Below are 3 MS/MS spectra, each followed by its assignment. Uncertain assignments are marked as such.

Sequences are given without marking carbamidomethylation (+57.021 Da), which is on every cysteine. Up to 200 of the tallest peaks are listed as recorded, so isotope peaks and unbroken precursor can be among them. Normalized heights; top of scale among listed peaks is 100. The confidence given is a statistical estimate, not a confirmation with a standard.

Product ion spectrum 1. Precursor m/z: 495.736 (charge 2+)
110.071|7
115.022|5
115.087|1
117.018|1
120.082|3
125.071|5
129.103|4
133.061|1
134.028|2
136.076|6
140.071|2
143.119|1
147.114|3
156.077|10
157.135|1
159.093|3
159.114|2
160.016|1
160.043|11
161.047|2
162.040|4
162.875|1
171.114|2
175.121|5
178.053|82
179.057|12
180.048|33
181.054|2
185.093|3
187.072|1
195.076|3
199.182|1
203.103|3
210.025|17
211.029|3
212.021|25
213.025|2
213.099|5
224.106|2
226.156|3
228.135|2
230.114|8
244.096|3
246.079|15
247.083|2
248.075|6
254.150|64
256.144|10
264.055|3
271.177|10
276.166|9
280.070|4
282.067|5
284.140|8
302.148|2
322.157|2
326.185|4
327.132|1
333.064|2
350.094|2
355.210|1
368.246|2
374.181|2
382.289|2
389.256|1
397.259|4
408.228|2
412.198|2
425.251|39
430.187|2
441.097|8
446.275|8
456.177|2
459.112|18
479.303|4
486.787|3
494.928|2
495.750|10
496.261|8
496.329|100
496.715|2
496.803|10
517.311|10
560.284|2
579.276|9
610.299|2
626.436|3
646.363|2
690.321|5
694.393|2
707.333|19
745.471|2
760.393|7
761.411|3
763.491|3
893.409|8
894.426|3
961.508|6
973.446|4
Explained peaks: 175.121 (y1); 276.166 (y2); 579.276 (y5); 707.333 (y6); 893.409 (y7); 284.140 (b2); 412.198 (b3); 256.144 (a2); 159.093 (immonium W)
Plausible peptides:
#1 PWQSSETR: weak
Measured neutral mass: 989.457 Da

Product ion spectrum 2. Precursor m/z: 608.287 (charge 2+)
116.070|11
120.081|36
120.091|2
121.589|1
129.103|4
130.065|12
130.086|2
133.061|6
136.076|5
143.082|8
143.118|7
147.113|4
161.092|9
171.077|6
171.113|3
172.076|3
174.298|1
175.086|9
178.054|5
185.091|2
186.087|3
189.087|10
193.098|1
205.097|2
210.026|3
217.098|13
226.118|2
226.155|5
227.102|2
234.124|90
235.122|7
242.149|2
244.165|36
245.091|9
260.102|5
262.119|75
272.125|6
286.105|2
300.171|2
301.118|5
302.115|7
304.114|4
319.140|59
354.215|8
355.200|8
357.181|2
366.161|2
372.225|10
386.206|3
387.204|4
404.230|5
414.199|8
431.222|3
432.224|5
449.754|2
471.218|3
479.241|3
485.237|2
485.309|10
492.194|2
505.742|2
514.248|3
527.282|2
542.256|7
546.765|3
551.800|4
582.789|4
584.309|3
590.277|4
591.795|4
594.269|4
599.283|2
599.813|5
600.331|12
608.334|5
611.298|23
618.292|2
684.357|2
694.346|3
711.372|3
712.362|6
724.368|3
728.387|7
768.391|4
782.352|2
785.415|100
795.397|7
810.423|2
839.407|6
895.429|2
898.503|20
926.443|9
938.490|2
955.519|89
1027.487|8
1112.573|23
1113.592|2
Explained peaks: 133.061 (y1); 514.248 (y4); 611.298 (y5); 839.407 (y7); 926.443 (y8); 1027.487 (y9); 189.087 (b2); 492.194 (b5); 542.256 (b10++); 594.269 (y5-NH3); 171.077 (b2-H2O); 272.125 (b3-H2O); 161.092 (a2); 599.283 (parent-H2O++)
Plausible peptides:
#1 STTSDIPHMLN: strong
Modified residues: none | Calculated mass: 1214.5601 Da | Share of listed intensity explained: 11% | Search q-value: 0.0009 | Taxon: Homo sapiens | Measured neutral mass: 1214.559 Da

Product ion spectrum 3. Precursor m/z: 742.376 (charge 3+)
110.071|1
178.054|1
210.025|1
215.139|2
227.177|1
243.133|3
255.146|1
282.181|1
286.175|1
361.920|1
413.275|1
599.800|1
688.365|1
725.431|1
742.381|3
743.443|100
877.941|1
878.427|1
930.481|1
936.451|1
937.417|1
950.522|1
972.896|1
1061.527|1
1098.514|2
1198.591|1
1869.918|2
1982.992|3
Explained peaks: 688.365 (y6); 1061.527 (y9); 1198.591 (y10); 599.800 (y10++); 877.941 (y15++); 1869.918 (y16); 1982.992 (y17); 243.133 (b2); 215.139 (a2); 742.381 (parent+++); 227.177 (internal LL); 110.071 (immonium H)
Plausible peptides:
#1 LEIDNSELLHMLESPESLR: strong
Modified residues: none | Calculated mass: 2224.1045 Da | Share of listed intensity explained: 14% | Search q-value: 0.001 | Measured neutral mass: 2224.106 Da

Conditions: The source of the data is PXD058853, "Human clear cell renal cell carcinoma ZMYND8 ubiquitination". This one is from Homo sapiens. The sample was digested using trypsin. Which instrument? LTQ Orbitrap Elite. Fragment peaks have been charge-reduced to 1+ wherever their charge could be determined.